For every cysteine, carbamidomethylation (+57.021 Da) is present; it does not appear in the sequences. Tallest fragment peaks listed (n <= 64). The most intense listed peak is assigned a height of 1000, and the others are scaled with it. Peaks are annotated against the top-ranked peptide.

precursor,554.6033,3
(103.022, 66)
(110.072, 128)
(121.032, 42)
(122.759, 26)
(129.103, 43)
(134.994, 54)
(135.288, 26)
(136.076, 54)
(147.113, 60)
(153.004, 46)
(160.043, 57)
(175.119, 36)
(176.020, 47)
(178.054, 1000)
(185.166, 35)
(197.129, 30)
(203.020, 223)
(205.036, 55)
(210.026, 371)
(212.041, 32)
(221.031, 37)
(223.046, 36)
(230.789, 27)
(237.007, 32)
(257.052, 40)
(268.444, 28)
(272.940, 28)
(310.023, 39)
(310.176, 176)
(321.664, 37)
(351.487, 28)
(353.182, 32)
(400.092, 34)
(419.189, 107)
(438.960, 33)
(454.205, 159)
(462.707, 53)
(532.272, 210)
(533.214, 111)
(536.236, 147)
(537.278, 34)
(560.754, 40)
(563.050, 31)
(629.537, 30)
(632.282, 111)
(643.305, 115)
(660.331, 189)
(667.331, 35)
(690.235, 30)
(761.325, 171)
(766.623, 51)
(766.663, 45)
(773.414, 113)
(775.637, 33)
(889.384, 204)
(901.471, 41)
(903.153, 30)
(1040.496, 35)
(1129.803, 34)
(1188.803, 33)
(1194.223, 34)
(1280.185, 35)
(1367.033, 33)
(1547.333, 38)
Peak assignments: 175.119 (y1), 419.189 (y3), 532.272 (y4), 660.331 (y5), 773.414 (y6), 901.471 (y7), 533.214 (b4), 632.282 (b5), 761.325 (b6), 889.384 (b7), 643.305 (y5-17), 321.664 (y5-18^2)
Best hit: SRECVEQLQLEDR (high, 99%)
Protein match: Zinc finger protein 106 (ZNF106, Q9H2Y7)
Taxon: Homo sapiens
Measured neutral mass: 1660.788 Da
Order not fixed by the main ion series: S1-C4, E11-D12

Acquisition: Taxon: Homo sapiens. Conditions of this sample: strain: U2OS; material: cells; method: Q Exactive HF; fraction: F1. Cleaved with trypsin. Peptides were fragmented with HCD.